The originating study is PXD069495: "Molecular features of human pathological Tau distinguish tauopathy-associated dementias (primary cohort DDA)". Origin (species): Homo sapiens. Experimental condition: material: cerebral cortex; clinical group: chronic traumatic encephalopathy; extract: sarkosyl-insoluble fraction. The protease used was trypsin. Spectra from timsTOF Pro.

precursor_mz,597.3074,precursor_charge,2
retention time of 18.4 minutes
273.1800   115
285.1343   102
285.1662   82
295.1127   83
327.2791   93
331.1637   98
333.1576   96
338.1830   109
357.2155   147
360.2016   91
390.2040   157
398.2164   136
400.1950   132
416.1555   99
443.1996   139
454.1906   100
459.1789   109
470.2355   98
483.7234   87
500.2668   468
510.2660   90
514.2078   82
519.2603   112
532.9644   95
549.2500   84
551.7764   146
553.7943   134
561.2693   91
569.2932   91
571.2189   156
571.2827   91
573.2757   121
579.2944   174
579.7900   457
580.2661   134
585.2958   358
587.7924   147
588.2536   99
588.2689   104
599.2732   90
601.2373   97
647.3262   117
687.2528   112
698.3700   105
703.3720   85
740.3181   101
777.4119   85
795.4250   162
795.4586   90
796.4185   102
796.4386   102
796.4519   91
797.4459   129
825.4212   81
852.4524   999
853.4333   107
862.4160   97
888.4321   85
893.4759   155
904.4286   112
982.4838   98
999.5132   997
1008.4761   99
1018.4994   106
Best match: GHFGPIHC[Propionamide]VR
Conf.: 0.99
Next best: n/a
Modifications: propionamide on C8
Elemental formula: C53H80N18O12S
Monoisotopic mass: 1192.5924 Da
Precursor mass error: +6.6 ppm
Explained intensity: 34%
Backbone bonds with an ion: 5 of 9
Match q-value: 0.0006
Fragment ions:
273.1800   115 [n/a]
285.1343   102 [n/a]
285.1662   82 [n/a]
295.1127   83 [n/a]
327.2791   93 [n/a]
331.1637   98 [n/a]
333.1576   96 [n/a]
338.1830   109 [n/a]
357.2155   147 [n/a]
360.2016   91 [n/a]
390.2040   157 [n/a]
398.2164   136 [y6^2]
400.1950   132 [n/a]
416.1555   99 [n/a]
443.1996   139 [n/a]
454.1906   100 [n/a]
459.1789   109 [n/a]
470.2355   98 [n/a]
483.7234   87 [n/a]
500.2668   468 [y8^2]
510.2660   90 [n/a]
514.2078   82 [n/a]
519.2603   112 [n/a]
532.9644   95 [n/a]
549.2500   84 [n/a]
551.7764   146 [n/a]
553.7943   134 [n/a]
561.2693   91 [n/a]
569.2932   91 [n/a]
571.2189   156 [n/a]
571.2827   91 [n/a]
573.2757   121 [n/a]
579.2944   174 [n/a]
579.7900   457 [n/a]
580.2661   134 [n/a]
585.2958   358 [y4]
587.7924   147 [n/a]
588.2536   99 [n/a]
588.2689   104 [n/a]
599.2732   90 [n/a]
601.2373   97 [n/a]
647.3262   117 [n/a]
687.2528   112 [n/a]
698.3700   105 [y5]
703.3720   85 [n/a]
740.3181   101 [n/a]
777.4119   85 [n/a]
795.4250   162 [y6]
795.4586   90 [n/a]
796.4185   102 [n/a]
796.4386   102 [n/a]
796.4519   91 [n/a]
797.4459   129 [n/a]
825.4212   81 [n/a]
852.4524   999 [y7]
853.4333   107 [n/a]
862.4160   97 [n/a]
888.4321   85 [n/a]
893.4759   155 [n/a]
904.4286   112 [n/a]
982.4838   98 [y8-17]
999.5132   997 [y8]
1008.4761   99 [n/a]
1018.4994   106 [n/a]